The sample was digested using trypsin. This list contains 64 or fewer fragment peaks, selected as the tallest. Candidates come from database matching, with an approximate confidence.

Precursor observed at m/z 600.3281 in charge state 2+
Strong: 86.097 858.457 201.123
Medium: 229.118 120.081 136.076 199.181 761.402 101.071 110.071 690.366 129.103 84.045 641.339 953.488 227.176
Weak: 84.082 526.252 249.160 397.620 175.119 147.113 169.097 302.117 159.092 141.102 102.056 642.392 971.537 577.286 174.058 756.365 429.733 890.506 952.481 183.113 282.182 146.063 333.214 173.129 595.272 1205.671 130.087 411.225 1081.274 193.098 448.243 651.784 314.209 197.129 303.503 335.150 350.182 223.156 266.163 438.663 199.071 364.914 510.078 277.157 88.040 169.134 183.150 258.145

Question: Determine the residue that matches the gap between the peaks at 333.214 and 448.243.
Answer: Peak-to-peak difference 115.029; matches aspartate (D), residue mass 115.027.

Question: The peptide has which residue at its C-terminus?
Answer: Lysine, K.

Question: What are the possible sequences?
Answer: DILPALEDSVK (prob. 99%)

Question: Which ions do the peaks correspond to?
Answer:
86.10	imm(L/I)
858.46	y8
201.12	a2
229.12	b2
199.18	IL-CO internal
761.40	y7
690.37	y6
129.10	y1-H2O
84.05	imm(E-H2O)
227.18	IL internal
84.08	imm(K-NH3)
526.25	PALED internal
147.11	y1
169.10	PA internal
141.10	PA-CO internal
102.06	imm(E)
971.54	y9
577.29	y5
429.73	y8^2+
282.18	LPA internal
333.21	y3
130.09	y1-NH3
411.23	PALE internal
448.24	y4
314.21	a3
88.04	a1

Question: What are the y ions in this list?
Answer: y1, y3, y4, y5, y6, y7, y8 and y9.

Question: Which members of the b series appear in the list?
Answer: b2.

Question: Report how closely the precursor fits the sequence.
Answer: By calculation the m/z is 600.3295, which means an error of -2.4 ppm.

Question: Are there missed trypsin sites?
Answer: There are none.